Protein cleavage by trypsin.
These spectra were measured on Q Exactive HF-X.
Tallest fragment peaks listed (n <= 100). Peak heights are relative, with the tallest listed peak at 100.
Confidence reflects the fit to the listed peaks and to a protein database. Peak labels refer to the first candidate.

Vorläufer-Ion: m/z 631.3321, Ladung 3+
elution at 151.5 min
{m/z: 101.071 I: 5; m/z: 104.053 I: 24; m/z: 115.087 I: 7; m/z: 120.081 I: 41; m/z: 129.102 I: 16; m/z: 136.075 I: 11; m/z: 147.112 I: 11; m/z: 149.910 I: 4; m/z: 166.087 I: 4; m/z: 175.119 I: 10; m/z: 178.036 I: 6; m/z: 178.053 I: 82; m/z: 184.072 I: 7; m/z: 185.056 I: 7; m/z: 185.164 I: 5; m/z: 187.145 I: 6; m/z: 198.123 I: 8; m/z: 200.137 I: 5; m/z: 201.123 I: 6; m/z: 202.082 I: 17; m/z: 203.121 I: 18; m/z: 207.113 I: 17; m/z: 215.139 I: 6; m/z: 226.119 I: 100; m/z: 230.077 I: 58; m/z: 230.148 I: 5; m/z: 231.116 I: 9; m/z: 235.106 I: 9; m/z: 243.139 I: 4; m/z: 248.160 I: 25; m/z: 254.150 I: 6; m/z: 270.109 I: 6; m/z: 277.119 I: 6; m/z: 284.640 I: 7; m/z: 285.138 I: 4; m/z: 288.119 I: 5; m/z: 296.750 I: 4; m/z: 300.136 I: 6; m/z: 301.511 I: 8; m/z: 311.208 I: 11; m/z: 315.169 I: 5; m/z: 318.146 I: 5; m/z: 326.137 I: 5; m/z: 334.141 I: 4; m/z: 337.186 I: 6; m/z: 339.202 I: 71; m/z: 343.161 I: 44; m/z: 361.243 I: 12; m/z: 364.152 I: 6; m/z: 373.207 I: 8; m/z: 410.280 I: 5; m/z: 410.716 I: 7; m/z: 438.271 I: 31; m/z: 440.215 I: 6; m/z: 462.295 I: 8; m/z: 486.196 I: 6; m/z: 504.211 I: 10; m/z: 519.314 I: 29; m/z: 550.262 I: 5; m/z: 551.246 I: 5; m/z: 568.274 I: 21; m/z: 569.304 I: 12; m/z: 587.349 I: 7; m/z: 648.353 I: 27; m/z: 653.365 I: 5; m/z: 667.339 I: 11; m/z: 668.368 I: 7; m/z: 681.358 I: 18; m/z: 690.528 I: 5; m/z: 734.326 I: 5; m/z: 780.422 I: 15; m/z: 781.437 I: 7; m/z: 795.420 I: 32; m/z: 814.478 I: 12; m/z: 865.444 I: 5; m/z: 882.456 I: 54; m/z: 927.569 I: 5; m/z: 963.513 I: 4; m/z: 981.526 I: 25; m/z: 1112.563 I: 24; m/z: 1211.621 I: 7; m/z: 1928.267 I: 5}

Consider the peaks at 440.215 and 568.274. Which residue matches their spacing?
The match is glutamine (Q): gap 128.059, residue mass 128.059.

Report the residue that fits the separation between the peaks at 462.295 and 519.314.
The gap is 57.019, which matches glycine (G), residue mass 57.021.

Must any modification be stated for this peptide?
No modification to report.

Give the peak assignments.
226.119 -> int. PQ | 339.202 -> int. IPQ | 230.077 -> b2 | 882.456 -> y8 | 343.161 -> b3 | 120.081 -> imm. F | 795.420 -> y7 | 438.271 -> int. PQIV | 519.314 -> y5 | 648.353 -> y6 | 981.526 -> y9 | 248.160 -> y2 | 104.053 -> imm. M | 1112.563 -> y10 | 568.274 -> b5 | 681.358 -> b6 | 203.121 -> int. VM-28 | 202.082 -> a2 | 207.113 -> int. SF-28 | 129.102 -> y1-18 | 780.422 -> b7 | 361.243 -> y3 | 147.112 -> y1 | 235.106 -> int. SF | 231.116 -> int. VM | 373.207 -> int. GTIT | 198.123 -> int. PQ-28 | 462.295 -> y4 | 1211.621 -> y11 | 270.109 -> int. EGT-18 | 277.119 -> int. FE | 440.215 -> b4 | 215.139 -> int. TI | 364.152 -> int. SFE | 300.136 -> int. MVS-18 | 187.145 -> int. TI-28 | 230.148 -> y2-18 | 551.246 -> b5-17 | 653.365 -> a6 | 288.119 -> int. EGT | 318.146 -> int. MVS | 326.137 -> b3-17 | 101.071 -> imm. Q | 550.262 -> b5-18 | 315.169 -> a3 | 963.513 -> y9-18 | 334.141 -> int. FEG

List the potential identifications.
1) NDIPQIVMVSFEGTITK [99%]